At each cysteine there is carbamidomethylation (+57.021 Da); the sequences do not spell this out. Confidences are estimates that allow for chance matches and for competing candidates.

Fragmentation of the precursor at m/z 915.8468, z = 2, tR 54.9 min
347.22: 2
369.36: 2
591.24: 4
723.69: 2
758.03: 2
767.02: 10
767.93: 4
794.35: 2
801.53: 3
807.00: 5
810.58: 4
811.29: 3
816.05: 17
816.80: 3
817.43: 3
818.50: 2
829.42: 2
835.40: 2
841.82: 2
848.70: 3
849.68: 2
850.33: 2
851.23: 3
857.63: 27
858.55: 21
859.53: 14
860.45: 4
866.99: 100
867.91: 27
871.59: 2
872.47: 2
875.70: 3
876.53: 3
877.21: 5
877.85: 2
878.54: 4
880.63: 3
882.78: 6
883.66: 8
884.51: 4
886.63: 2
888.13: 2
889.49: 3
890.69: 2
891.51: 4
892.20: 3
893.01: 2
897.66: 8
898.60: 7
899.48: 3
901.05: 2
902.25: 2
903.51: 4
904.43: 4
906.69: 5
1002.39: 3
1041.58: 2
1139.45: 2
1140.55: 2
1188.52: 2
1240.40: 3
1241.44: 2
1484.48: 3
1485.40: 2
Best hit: (ac)-ASPSCFHS(ph)EDEDSLK, 0.99
Mods: acetylation on the N-terminus and phosphorylation on S8; Calculated mass: 1829.6815 Da; Error: -1.4 ppm; Cleavages seen: 5 of 14; Neutral mass: 1829.679 Da; Order taken from the database: A1-S2, P3-F6, S8-D10, E11-D12, S13-K15
Ion assignments:
347.22: 2 (y3)
369.36: 2 (none)
591.24: 4 (y5)
723.69: 2 (none)
758.03: 2 (none)
767.02: 10 (y13-H3PO4^2+)
767.93: 4 (none)
794.35: 2 (none)
801.53: 3 (none)
807.00: 5 (none)
810.58: 4 (y14-H3PO4^2+)
811.29: 3 (b7-H2O)
816.05: 17 (y13^2+)
816.80: 3 (none)
817.43: 3 (y7-H2O)
818.50: 2 (y7-H2O isotope)
829.42: 2 (b7)
835.40: 2 (none)
841.82: 2 (none)
848.70: 3 (none)
849.68: 2 (none)
850.33: 2 (none)
851.23: 3 (none)
857.63: 27 (none)
858.55: 21 (none)
859.53: 14 (none)
860.45: 4 (none)
866.99: 100 (precursor-H3PO4^2+)
867.91: 27 (none)
871.59: 2 (none)
872.47: 2 (none)
875.70: 3 (none)
876.53: 3 (none)
877.21: 5 (none)
877.85: 2 (none)
878.54: 4 (none)
880.63: 3 (none)
882.78: 6 (none)
883.66: 8 (none)
884.51: 4 (none)
886.63: 2 (none)
888.13: 2 (none)
889.49: 3 (none)
890.69: 2 (none)
891.51: 4 (none)
892.20: 3 (none)
893.01: 2 (none)
897.66: 8 (none)
898.60: 7 (none)
899.48: 3 (none)
901.05: 2 (none)
902.25: 2 (none)
903.51: 4 (none)
904.43: 4 (y8-H3PO4)
906.69: 5 (none)
1002.39: 3 (y8)
1041.58: 2 (y9-H3PO4)
1139.45: 2 (y9)
1140.55: 2 (none)
1188.52: 2 (y10-H3PO4)
1240.40: 3 (b10)
1241.44: 2 (b10 isotope)
1484.48: 3 (b12)
1485.40: 2 (b12 isotope)

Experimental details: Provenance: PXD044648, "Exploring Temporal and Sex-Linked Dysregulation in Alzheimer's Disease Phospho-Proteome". Source species: Mus musculus. Conditions of this sample: material: hippocampus; time: 9 months of age; extract: TiO2-enriched phosphopeptides. Enzymatic digestion was performed using trypsin. Run on LTQ Orbitrap Elite, fragmented with CID. Fragment m/z values are accurate only to about 0.5.